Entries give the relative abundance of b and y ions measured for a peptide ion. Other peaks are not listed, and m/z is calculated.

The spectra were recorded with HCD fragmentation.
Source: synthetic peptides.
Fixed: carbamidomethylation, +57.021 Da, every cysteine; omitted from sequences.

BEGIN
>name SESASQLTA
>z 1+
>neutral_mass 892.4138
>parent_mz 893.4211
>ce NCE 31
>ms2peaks
[804.373 19] b8;
[703.326 87] b7;
[590.242 81] b6;
[462.183 60] b5;
[432.245 24] y4;
[375.151 71] b4;
[304.187 22] y3;
[304.114 100] b3;
[217.082 100] b2;
[191.103 24] y2
END

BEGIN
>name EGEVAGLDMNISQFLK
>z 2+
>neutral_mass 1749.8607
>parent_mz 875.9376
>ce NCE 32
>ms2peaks
[1435.761 10] y13;
[1336.693 72] y12;
[1265.656 98] y11;
[1208.634 20] y10;
[1129.519 1] b11;
[1095.550 66] y9;
[1016.435 2] b10;
[980.523 31] y8;
[902.392 1] b9;
[849.483 24] y7;
[771.352 2] b8;
[735.440 15] y6;
[718.384 1] y13^2;
[668.850 1] y12^2;
[656.325 4] b7;
[622.356 59] y5;
[543.241 8] b6;
[535.324 15] y4;
[486.219 11] b5;
[415.182 15] b4;
[407.265 22] y3;
[316.114 100] b3;
[260.197 12] y2;
[187.071 25] b2;
[147.113 14] y1
END

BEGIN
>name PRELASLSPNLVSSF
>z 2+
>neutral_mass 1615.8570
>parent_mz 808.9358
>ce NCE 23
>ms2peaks
[1364.753 5] b13;
[1178.653 30] b11;
[1065.569 10] b10;
[1050.547 5] y10;
[854.473 53] b8;
[850.430 42] y8;
[767.441 64] b7;
[763.398 47] y7;
[726.396 64] b14^2;
[682.880 37] b13^2;
[654.357 15] b6;
[639.364 100] b12^2;
[589.830 84] b11^2;
[567.325 13] b5;
[552.303 4] y5;
[533.288 24] b10^2;
[496.288 4] b4;
[439.219 18] y4;
[340.150 26] y3;
[254.161 3] b2;
[253.118 26] y2;
[166.086 20] y1
END

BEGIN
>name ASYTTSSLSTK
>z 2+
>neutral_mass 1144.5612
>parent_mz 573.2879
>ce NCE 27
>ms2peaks
[1074.531 7] y10;
[987.499 37] y9;
[824.436 100] y8;
[723.388 81] y7;
[622.341 38] y6;
[537.769 3] y10^2;
[535.309 10] y5;
[494.253 18] y9^2;
[448.277 4] y4;
[423.187 10] b4;
[412.722 2] y8^2;
[335.193 10] y3;
[322.140 5] b3;
[248.160 4] y2;
[159.076 17] b2;
[147.113 3] y1
END

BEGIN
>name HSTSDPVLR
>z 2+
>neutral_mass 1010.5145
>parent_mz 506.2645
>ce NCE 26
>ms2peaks
[874.463 79] y8;
[837.410 7] b8;
[787.431 69] y7;
[724.326 2] b7;
[686.383 13] y6;
[599.351 9] y5;
[528.205 54] b5;
[484.324 100] y4;
[326.146 2] b3;
[225.098 58] b2;
[175.119 14] y1
END

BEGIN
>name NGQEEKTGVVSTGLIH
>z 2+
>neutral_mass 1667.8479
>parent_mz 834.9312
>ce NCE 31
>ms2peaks
[1513.786 7] b15;
[1497.791 2] y14;
[1400.702 8] b14;
[1369.732 4] y13;
[1287.618 5] b13;
[1240.690 6] y12;
[1129.548 2] b11;
[1111.647 7] y11;
[1042.516 6] b10;
[983.552 11] y10;
[943.448 7] b9;
[882.504 9] y9;
[844.380 3] b8;
[787.358 7] b7;
[777.910 3] y15^2;
[749.399 4] y14^2;
[726.414 9] y7;
[700.854 3] b14^2;
[685.370 3] y13^2;
[627.346 11] y6;
[558.215 5] b5;
[540.314 6] y5;
[439.266 7] y4;
[429.173 7] b4;
[382.245 3] y3;
[300.130 12] b3;
[269.161 25] y2;
[172.072 2] b2;
[156.077 100] y1
END

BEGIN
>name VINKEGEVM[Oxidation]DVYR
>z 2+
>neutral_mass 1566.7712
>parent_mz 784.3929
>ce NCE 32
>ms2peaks
[1355.626 24] y11;
[1241.583 18] y10;
[1131.535 4] b10;
[1113.488 91] y9;
[1016.508 1] b9;
[984.445 100] y8;
[927.424 10] y7;
[869.473 3] b8;
[798.381 23] y6;
[770.404 6] b7;
[734.859 16] y12^2;
[699.313 18] y5;
[678.317 58] y11^2;
[641.362 4] b6;
[621.295 41] y10^2;
[584.340 33] b5;
[552.278 12] y4;
[455.298 11] b4;
[437.251 39] y3;
[338.182 14] y2;
[327.203 21] b3;
[213.160 47] b2;
[175.119 23] y1
END

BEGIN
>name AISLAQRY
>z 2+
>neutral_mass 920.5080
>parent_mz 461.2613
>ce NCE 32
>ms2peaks
[737.394 100] y6;
[650.362 16] y5;
[537.278 43] y4;
[466.241 10] y3;
[338.182 4] y2;
[272.160 10] b3;
[185.128 21] b2;
[182.081 12] y1
END

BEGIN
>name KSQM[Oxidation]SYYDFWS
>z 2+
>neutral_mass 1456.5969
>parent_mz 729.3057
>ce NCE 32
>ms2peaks
[1166.482 89] b9;
[1019.414 100] b8;
[904.387 20] b7;
[741.324 28] b6;
[676.784 5] b10^2;
[578.260 7] b5;
[510.211 3] b8^2;
[491.228 5] b4;
[344.193 4] b3;
[292.129 42] y2;
[216.134 2] b2;
[106.050 3] y1
END

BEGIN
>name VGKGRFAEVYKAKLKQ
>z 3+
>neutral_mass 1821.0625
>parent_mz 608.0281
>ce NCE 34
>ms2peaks
[1434.822 2] b13;
[1306.727 5] b12;
[1235.690 10] b11;
[1107.595 27] b10;
[977.614 4] y8;
[944.531 41] b9;
[878.546 20] y7;
[862.004 36] y15^2;
[845.463 95] b8;
[838.504 16] b15^2;
[833.494 8] y14^2;
[774.456 28] b14^2;
[769.446 16] y13^2;
[717.914 17] b13^2;
[716.420 13] b7;
[715.482 39] y6;
[653.867 30] b12^2;
[618.348 15] b11^2;
[587.388 55] y5;
[554.301 9] b10^2;
[516.350 19] y4;
[498.315 6] b5;
[489.311 8] y8^2;
[472.769 27] b9^2;
[439.777 16] y7^2;
[423.235 38] b8^2;
[388.255 15] y3;
[358.714 5] b7^2;
[358.245 12] y6^2;
[275.171 47] y2;
[157.097 9] b2;
[147.076 100] y1
END